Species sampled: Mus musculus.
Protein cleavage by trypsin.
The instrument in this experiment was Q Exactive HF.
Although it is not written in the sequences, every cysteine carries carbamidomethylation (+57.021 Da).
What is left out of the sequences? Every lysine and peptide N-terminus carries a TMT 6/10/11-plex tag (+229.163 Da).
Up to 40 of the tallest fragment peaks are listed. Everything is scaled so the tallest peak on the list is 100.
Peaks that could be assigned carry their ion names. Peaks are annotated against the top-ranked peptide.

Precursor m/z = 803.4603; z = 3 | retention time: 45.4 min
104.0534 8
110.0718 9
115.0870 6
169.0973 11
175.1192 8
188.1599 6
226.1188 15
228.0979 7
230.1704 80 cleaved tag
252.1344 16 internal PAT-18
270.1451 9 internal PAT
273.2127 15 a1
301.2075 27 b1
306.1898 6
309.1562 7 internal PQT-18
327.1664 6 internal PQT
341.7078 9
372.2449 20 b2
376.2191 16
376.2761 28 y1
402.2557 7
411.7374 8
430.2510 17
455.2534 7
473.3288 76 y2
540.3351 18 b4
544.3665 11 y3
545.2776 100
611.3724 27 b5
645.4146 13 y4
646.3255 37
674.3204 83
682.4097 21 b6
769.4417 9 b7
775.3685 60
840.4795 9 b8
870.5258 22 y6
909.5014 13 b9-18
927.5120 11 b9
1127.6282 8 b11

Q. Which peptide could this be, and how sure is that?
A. AAPAAASASLSPATAAPQTAPK (prob. 99%)

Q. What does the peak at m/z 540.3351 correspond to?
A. m/z 540.3351 corresponds to b4, i.e. the first 4 residues (AAPA), charge 1+.

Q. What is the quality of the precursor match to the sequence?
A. Compared with the calculated m/z (803.4565), the error amounts to +4.7 ppm.

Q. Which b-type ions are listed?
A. b1, b2, b4, b5, b6, b7, b8, b9 and b11.

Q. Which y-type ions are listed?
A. y1, y2, y3, y4 and y6.